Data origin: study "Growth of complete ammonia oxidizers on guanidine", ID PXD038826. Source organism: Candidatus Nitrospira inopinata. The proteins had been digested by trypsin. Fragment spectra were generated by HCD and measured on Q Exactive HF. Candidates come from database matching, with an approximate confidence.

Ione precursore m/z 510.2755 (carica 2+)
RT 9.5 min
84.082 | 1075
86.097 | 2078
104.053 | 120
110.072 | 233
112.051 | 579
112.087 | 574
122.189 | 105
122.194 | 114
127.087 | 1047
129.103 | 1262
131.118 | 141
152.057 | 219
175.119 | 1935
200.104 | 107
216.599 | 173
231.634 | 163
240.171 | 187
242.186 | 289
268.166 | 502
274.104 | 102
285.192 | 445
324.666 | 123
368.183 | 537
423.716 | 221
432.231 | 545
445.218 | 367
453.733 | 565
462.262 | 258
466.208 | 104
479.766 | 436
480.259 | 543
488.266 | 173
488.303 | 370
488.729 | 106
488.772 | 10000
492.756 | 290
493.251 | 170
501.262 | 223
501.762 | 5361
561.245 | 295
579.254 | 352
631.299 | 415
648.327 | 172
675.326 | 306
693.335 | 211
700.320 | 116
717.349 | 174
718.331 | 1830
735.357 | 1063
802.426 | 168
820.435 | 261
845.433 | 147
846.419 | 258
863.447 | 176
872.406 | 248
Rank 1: [+43.0058]-LKSGEMRR
Match confidence: 0.75
Lower-ranked matches: LK[+43.0058]SGEMRR, 0.10
Neutral mass: 1018.536 Da
Fragment ions (top candidate): [(175.119, "y1"), (462.262, "y3"), (648.327, "y5"), (324.666, "y5 2+"), (735.357, "y6"), (368.183, "y6 2+"), (863.447, "y7"), (432.231, "y7 2+"), (285.192, "b2"), (845.433, "b7"), (631.299, "y5-NH3"), (717.349, "y6-H2O"), (718.331, "y6-NH3"), (846.419, "y7-NH3"), (423.716, "y7-NH3 2+"), (268.166, "b2-NH3"), (129.103, "a1"), (501.762, "precursor-NH3 2+"), (274.104, "internal SGE"), (84.082, "imm K-NH3"), (86.097, "imm L/I"), (104.053, "imm M"), (112.087, "imm R-NH3")]